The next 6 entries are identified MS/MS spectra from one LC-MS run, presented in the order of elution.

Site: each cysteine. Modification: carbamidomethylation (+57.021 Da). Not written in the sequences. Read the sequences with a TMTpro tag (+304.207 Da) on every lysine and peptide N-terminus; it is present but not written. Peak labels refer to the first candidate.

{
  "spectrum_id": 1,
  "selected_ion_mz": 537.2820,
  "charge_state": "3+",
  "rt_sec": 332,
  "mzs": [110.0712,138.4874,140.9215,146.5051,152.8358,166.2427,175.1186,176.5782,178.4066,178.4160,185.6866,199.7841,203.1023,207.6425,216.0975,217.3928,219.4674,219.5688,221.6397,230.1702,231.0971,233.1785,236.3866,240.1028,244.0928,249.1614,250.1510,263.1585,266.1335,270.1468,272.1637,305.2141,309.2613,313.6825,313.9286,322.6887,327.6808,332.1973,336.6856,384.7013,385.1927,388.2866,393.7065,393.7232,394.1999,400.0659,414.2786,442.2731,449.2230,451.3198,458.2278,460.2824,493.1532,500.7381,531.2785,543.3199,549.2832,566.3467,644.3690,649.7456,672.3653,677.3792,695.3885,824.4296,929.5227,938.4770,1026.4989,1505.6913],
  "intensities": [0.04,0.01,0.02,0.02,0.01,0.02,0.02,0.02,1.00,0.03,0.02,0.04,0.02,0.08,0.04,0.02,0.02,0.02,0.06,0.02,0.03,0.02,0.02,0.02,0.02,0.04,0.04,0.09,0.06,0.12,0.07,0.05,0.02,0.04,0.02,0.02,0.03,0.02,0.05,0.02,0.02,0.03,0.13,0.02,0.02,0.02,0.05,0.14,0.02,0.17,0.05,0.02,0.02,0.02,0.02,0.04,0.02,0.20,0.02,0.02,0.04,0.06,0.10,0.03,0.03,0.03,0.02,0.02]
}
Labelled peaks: y1 451.3198; y2 566.3467; y3 695.3885; y4 824.4296; y5 938.4770; b1 442.2731; b1²⁺ 221.6397; b2 543.3199; b2²⁺ 272.1637; b3 672.3653; b3²⁺ 336.6856; b4²⁺ 393.7065; b5²⁺ 458.2278; y3-H2O 677.3792; b2-H2O²⁺ 263.1585; b3-H2O²⁺ 327.6808; b4-H2O²⁺ 384.7013; b4-NH3²⁺ 385.1927; b5-H2O²⁺ 449.2230; a1 414.2786; a3 644.3690; prec-H2O³⁺ 531.2785; int(TE-CO) 203.1023; int(EN-CO) 216.0975; int(TE) 231.0971; int(EN) 244.0928; H immonium 110.0712; intact tag 305.2141
Putative IDs:
* HTENEEDK [99%]

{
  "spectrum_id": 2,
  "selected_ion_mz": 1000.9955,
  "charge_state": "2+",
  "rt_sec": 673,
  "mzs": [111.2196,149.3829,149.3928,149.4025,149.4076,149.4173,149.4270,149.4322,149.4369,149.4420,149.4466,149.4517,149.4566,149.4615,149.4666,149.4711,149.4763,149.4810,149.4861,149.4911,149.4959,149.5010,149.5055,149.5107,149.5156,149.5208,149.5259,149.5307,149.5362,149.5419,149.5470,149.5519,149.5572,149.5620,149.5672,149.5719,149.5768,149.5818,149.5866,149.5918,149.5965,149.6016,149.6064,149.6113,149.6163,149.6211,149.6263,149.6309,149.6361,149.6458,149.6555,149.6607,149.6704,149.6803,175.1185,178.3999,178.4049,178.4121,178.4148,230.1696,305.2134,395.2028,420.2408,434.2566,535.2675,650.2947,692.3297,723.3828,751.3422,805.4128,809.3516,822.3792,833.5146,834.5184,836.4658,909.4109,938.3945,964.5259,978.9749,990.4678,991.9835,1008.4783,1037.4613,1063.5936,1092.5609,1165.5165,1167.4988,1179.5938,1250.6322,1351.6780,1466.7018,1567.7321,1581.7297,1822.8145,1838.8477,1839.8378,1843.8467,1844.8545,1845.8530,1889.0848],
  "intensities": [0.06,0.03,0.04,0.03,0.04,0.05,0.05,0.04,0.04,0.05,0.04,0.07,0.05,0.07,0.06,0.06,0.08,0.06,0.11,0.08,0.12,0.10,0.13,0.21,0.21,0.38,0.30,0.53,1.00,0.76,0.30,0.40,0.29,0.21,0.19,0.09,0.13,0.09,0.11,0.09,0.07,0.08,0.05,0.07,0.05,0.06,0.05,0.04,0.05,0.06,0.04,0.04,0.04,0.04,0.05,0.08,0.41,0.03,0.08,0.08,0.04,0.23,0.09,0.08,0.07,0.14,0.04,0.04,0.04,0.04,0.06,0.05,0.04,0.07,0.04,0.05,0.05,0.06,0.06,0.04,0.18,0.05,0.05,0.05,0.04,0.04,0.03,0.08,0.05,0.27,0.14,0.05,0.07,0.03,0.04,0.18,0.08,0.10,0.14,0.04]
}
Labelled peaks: y1 175.1185; y7 692.3297; y8 805.4128; y11 1092.5609; y12 1179.5938; y13 1250.6322; y14 1351.6780; y15 1466.7018; y16 1581.7297; b1 420.2408; b2 535.2675; b3 650.2947; b4 751.3422; b5 822.3792; b6 909.4109; b7 1008.4783; b7-H2O 990.4678; prec-H2O²⁺ 991.9835; intact tag 305.2134
Putative IDs:
* DDDTASVTSLNSSATGR [90%]

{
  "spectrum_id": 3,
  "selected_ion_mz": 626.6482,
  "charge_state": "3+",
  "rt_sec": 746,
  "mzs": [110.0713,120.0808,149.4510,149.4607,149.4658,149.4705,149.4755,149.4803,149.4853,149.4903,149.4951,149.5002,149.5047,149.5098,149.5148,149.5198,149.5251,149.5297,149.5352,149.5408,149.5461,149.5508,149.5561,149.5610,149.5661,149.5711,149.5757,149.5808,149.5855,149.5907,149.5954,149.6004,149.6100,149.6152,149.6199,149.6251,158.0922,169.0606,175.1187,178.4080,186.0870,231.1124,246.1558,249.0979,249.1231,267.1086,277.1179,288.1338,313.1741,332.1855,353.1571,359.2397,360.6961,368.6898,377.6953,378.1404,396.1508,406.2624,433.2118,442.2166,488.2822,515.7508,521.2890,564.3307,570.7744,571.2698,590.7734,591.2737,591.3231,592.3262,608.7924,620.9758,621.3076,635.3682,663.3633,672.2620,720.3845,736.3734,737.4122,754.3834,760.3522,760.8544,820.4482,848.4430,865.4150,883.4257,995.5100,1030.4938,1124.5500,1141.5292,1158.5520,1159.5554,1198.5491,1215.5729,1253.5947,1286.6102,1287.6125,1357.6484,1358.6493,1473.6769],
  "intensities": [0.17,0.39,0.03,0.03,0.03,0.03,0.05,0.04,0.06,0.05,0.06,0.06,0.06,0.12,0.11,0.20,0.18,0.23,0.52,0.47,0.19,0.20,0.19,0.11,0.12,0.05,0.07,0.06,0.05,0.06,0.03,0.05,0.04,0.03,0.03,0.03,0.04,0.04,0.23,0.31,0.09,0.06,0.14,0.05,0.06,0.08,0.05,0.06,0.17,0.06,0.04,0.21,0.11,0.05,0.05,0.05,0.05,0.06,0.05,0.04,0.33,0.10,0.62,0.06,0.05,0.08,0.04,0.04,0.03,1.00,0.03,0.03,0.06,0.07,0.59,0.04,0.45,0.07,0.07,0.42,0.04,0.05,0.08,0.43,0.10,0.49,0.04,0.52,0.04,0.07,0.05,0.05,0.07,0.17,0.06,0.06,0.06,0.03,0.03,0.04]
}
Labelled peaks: y1 175.1187; y2 246.1558; y3 359.2397; y4 488.2822; y5²⁺ 313.1741; y6 754.3834; y6²⁺ 377.6953; y7 883.4257; y7²⁺ 442.2166; y8 1030.4938; y8²⁺ 515.7508; y9 1158.5520; y10 1215.5729; y11 1286.6102; y12 1357.6484; b1 406.2624; b2 521.2890; b3 592.3262; b4 663.3633; b5 720.3845; b6 848.4430; b7 995.5100; b8 1124.5500; b9 1253.5947; b11²⁺ 760.3522; y1-NH3 158.0922; y6-H2O 736.3734; y6-H2O²⁺ 368.6898; y7-H2O 865.4150; y7-H2O²⁺ 433.2118; y9-NH3 1141.5292; y9-H2O²⁺ 570.7744; y9-NH3²⁺ 571.2698; y10-NH3 1198.5491; a3 564.3307; a4 635.3682; a6 820.4482; prec-NH3³⁺ 620.9758; int(GQ) 186.0870; int(EH-H2O) 249.0979; int(FE-CO) 249.1231; int(EH) 267.1086; int(FE) 277.1179; int(EEH-H2O) 378.1404; int(EEH) 396.1508; H immonium 110.0713; F immonium 120.0808; prec-NH3³⁺ isotope 621.3076; b11²⁺ isotope 760.8544; y9 isotope 1159.5554; y11 isotope 1287.6125; y12 isotope 1358.6493
Putative IDs:
* TDAAGQFEEHELAR [99%]

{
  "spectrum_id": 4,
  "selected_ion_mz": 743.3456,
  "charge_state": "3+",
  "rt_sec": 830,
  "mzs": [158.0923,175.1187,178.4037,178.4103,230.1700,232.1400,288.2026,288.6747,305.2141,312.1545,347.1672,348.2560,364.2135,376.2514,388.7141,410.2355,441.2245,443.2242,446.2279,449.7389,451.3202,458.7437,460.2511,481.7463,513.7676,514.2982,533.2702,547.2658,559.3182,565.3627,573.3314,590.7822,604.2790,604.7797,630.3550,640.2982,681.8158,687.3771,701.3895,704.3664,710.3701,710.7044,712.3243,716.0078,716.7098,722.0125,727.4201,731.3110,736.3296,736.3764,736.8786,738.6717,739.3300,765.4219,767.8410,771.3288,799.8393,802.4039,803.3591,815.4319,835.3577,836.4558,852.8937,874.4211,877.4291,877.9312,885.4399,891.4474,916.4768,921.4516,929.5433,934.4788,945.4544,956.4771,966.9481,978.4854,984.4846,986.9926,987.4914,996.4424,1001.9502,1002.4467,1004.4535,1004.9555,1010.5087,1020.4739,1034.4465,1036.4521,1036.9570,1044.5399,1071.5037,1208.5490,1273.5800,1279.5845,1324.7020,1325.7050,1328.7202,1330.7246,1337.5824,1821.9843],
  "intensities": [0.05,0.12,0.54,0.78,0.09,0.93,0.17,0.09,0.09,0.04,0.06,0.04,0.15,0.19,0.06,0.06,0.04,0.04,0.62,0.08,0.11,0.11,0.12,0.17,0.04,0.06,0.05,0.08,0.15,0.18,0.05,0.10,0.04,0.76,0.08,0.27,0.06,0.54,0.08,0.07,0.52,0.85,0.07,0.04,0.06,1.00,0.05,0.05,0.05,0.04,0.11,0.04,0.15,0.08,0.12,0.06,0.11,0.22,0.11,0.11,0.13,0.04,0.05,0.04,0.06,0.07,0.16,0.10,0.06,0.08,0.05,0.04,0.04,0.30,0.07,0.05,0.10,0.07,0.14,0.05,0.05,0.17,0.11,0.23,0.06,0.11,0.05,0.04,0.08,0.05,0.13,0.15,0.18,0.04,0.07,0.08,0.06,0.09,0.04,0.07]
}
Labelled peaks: y1 175.1187; y2 232.1400; y3 347.1672; y4 460.2511; y5 559.3182; y6 630.3550; y7 687.3771; y8 802.4039; y10 1020.4739; y13 1337.5824; b2²⁺ 288.6747; b4²⁺ 388.7141; b5 891.4474; b5²⁺ 446.2279; b6²⁺ 481.7463; b7²⁺ 547.2658; b8 1208.5490; b8²⁺ 604.7797; b9 1279.5845; b9²⁺ 640.2982; b11²⁺ 771.3288; b12²⁺ 799.8393; b13²⁺ 835.3577; y1-NH3 158.0923; y4-NH3 443.2242; y9-CH4SO 885.4399; y10-CH4SO 956.4771; y11-CH4SO 1071.5037; y13-CH4SO 1273.5800; b5-NH3 874.4211; b6-NH3 945.4544; prec-CH4SO³⁺ 722.0125; intact tag 305.2141
Putative IDs:
* RDAEDAMDAM(+15.99)DGAVLDGR [99%]

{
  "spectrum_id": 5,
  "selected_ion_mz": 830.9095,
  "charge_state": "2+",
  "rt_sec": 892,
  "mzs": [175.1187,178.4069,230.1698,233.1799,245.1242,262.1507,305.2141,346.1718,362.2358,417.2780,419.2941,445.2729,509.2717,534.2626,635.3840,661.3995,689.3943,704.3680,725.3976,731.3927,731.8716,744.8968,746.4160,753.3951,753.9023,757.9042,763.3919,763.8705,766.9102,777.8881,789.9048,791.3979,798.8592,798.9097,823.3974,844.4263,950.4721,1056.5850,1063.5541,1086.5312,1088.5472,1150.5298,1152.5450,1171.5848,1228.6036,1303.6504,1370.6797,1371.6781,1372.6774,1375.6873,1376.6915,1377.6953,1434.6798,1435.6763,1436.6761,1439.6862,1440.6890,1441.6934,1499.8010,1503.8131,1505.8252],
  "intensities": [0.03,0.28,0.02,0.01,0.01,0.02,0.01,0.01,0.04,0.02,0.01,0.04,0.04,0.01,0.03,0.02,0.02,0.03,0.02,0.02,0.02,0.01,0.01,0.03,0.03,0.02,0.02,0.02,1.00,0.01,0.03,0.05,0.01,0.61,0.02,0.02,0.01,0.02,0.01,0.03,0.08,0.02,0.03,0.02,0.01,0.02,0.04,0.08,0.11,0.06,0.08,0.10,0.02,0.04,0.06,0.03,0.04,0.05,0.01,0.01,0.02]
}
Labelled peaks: y1 175.1187; y2 262.1507; y5 534.2626; y7 704.3680; y11 1152.5450; b1 362.2358; b2 509.2717; b4 753.3951; y2-NH3 245.1242; y3-NH3 346.1718; y9-CH4SO 844.4263; y11-CH4SO 1088.5472; b2-CH4SO 445.2729; b4-CH4SO 689.3943; b5-CH4SO 746.4160; b7-CH4SO 950.4721; b8-CH4SO 1063.5541; a4 725.3976; prec-CH4SO²⁺ 798.9097; intact tag 305.2141
Putative IDs:
* GM(+15.99)PFGM(+15.99)GLGNTSR [90%]

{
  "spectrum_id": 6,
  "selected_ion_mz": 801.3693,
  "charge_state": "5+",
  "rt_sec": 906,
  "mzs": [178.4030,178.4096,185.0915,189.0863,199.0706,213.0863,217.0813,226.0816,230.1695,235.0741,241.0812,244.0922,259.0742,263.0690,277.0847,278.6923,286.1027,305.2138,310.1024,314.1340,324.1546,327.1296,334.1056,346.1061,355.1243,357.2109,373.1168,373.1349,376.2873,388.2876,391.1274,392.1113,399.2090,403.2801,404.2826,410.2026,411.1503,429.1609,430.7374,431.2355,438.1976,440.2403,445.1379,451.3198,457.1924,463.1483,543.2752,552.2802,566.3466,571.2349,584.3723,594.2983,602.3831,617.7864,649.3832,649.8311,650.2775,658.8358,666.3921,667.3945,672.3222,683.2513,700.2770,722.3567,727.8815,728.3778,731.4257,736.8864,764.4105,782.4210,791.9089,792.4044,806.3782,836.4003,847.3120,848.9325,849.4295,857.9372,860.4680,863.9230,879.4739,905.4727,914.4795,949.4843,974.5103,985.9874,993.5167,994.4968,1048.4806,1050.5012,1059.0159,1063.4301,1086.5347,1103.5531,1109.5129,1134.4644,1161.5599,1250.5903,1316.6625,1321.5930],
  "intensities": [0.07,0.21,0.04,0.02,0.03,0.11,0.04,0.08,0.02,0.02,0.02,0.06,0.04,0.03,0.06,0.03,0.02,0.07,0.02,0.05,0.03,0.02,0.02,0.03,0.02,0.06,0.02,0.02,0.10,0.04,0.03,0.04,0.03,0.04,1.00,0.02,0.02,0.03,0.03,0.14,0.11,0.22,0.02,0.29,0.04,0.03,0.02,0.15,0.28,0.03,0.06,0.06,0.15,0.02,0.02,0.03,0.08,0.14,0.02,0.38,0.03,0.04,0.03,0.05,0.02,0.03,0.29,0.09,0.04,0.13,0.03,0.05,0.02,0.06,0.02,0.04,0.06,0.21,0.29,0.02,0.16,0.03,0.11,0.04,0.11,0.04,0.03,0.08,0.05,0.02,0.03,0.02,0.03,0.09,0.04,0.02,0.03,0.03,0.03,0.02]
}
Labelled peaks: y1 451.3198; y2 566.3466; y3 667.3945; y4 782.4210; y5 879.4739; y5²⁺ 440.2403; y6 993.5167; y9 1316.6625; y9²⁺ 658.8358; y10²⁺ 736.8864; y12²⁺ 857.9372; y13²⁺ 914.4795; y14²⁺ 994.4968; y15²⁺ 1059.0159; b1 404.2826; b3 602.3831; b4 731.4257; b5 860.4680; b6 974.5103; b7 1103.5531; b8 1250.5903; y3-H2O 649.3832; y4-H2O 764.4105; y5-H2O²⁺ 431.2355; y9-H2O²⁺ 649.8311; y10-H2O²⁺ 727.8815; y10-NH3²⁺ 728.3778; y11-H2O²⁺ 791.9089; y11-NH3²⁺ 792.4044; y12-H2O²⁺ 848.9325; y12-NH3²⁺ 849.4295; y13-H2O²⁺ 905.4727; y14-NH3²⁺ 985.9874; y15-NH3²⁺ 1050.5012; b3-H2O 584.3723; b7-NH3 1086.5347; a1 376.2873; int(PD-CO) 185.0915; int(SE-CO) 189.0863; int(SE-H2O) 199.0706; int(PD) 213.0863; int(SE) 217.0813; int(EN-H2O) 226.0816; int(M(+15.99)S) 235.0741; int(EN) 244.0922; int(EM(+15.99)-H2O) 259.0742; int(DM(+15.99)) 263.0690; int(EM(+15.99)) 277.0847; int(PDT) 314.1340; int(PPE) 324.1546; int(NPD) 327.1296; int(ADM(+15.99)) 334.1056; int(EEN-H2O) 355.1243; int(NEM(+15.99)-H2O) 373.1168; int(EEN) 373.1349; int(NEM(+15.99)) 391.1274; int(DM(+15.99)E) 392.1113; int(NQR) 399.2090; int(PDTD) 429.1609; int(PPEN) 438.1976; int(PTEE) 457.1924; int(EADM(+15.99)) 463.1483; int(PTEEN) 571.2349; int(PPENPD) 650.2775; int(PTEENE) 700.2770; intact tag 305.2138
Putative IDs:
* VPTEENEM(+15.99)SSEADM(+15.99)ECLNQRPPENPDTDK [99%]

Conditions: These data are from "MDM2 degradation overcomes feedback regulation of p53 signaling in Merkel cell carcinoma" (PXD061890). The sample material stems from Homo sapiens. Protease for the digest: trypsin. Fragmentation by HCD; spectra measured on Orbitrap Fusion Lumos.